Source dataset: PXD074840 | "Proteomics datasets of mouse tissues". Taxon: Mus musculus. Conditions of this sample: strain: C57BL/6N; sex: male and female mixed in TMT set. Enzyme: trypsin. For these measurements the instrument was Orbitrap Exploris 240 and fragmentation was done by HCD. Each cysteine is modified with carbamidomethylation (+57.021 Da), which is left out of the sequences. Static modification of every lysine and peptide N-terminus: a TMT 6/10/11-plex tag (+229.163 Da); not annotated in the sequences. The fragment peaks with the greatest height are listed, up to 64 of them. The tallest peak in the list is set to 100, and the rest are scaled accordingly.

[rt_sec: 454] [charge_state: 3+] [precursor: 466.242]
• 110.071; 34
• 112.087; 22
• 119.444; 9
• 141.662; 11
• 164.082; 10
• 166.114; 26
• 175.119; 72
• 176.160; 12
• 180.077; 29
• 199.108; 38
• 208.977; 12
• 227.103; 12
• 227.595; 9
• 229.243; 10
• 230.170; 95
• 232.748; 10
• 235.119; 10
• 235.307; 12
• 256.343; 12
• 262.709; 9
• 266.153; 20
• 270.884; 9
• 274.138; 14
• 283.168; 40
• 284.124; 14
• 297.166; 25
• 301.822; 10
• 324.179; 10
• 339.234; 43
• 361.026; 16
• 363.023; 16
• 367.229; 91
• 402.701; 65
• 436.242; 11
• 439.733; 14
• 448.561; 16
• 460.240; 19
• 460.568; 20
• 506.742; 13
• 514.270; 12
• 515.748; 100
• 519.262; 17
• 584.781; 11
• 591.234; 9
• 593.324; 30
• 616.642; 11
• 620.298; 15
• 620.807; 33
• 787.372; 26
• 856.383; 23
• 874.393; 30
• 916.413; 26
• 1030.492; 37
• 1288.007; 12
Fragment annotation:
175.119: y(1) +R
166.114: y(2)++ +R
266.153: y(4)++ +AE
402.701: y(7)++ +GSE
1030.492: y(9) +PE
515.748: y(9)++
367.229: b(1) +H
593.324: b(3) +PE
297.166: b(3)++
514.270: y(4)-NH3
787.372: y(7)-NH3
916.413: y(8)-NH3
506.742: y(9)-H2O++
339.234: a(1)
460.240: prec-H2O+++
460.568: prec-NH3+++
199.108: PE-CO internal
227.103: PE internal
284.124: PEG internal
110.071: Imm-H
112.087: Imm-R-NH3
230.170: whole tag
Candidates:
#1 HPEGSEAERR (95%)
Mods: only the fixed ones
Calculated monoisotopic mass: 1395.7058 Da
Explained intensity: 64%
Backbone bonds with an ion: 5 of 9
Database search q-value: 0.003
Observed mass: 1395.704 Da
Order not fixed by the main ion series: P2-E3, G4-E6, A7-E8